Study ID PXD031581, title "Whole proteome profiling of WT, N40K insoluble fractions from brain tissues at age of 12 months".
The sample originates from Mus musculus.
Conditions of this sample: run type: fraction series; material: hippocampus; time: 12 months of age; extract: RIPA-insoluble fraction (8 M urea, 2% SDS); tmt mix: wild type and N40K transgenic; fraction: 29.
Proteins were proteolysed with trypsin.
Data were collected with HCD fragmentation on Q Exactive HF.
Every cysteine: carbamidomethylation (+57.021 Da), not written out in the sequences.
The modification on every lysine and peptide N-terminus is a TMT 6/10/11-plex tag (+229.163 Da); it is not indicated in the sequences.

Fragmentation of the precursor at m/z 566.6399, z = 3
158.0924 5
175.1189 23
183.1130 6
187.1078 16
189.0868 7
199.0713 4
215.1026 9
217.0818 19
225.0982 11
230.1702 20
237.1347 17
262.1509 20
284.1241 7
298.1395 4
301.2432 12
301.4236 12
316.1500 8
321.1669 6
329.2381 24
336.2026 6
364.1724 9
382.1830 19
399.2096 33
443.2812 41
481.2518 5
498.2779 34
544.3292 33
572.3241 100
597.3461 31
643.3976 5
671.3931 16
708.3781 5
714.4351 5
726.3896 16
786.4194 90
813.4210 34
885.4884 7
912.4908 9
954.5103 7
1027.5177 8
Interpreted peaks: 175.1189 y1 | 262.1509 y2 | 399.2096 y3 | 498.2779 y4 | 597.3461 y5 | 726.3896 y6 | 813.4210 y7 | 912.4908 y8 | 1027.5177 y9 | 329.2381 b1 | 443.2812 b2 | 572.3241 b3 | 671.3931 b4 | 786.4194 b5 | 885.4884 b6 | 158.0924 y1-NH3 | 382.1830 y3-NH3 | 481.2518 y4-NH3 | 708.3781 y6-H2O | 954.5103 b7-H2O | 301.2432 a1 | 544.3292 a3 | 643.3976 a4 | 187.1078 VS internal | 189.0868 SE-CO internal | 199.0713 SE-H2O internal | 215.1026 VD internal | 217.0818 SE internal | 225.0982 HS internal | 237.1347 VH internal | 298.1395 VSE-H2O internal | 316.1500 VSE internal | 336.2026 VVH internal | 230.1702 tag ion
Best match: VNEVDVSEVVHSR (near certain, 99%)
Calculated mass: 1696.8947 Da | Explained intensity: 94% | Backbone bonds with an ion: 12 of 12 | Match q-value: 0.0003 | Order not fixed by the main ion series: none